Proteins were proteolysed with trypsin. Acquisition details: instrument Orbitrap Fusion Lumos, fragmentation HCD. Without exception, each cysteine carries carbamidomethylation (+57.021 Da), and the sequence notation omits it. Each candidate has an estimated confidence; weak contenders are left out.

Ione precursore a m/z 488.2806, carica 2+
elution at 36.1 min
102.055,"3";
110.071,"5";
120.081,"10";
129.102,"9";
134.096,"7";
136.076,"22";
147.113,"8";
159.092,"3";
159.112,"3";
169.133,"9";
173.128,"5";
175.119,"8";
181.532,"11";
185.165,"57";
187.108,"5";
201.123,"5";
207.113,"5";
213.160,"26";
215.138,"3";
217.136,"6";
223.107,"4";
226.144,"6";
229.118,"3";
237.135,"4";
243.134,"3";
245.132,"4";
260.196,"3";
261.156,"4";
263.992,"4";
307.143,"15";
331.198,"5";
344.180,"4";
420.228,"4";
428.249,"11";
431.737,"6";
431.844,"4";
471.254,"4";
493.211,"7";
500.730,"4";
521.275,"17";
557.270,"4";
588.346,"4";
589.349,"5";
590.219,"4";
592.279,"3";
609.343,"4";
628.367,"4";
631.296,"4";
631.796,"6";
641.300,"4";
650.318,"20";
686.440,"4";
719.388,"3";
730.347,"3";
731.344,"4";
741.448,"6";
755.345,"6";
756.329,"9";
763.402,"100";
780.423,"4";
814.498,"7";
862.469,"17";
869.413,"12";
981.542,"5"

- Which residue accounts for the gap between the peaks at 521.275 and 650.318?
  The observed gap, 129.043, agrees with the residue mass of glutamate (E), 129.043.

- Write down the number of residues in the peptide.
  A total of 8 residues.

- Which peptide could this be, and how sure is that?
  1) LVLETLCK | almost certain

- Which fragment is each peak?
  102.055 is Imm-E, 129.102 is y1-18, 147.113 is y1, 185.165 is a2, 213.160 is b2, 215.138 is int TL, 243.134 is int LE, 307.143 is y2, 344.180 is int LET, 420.228 is y3, 431.737 is y7^2, 521.275 is y4, 650.318 is y5, 763.402 is y6, 862.469 is y7

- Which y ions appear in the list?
  y1, y2, y3, y4, y5, y6 and y7.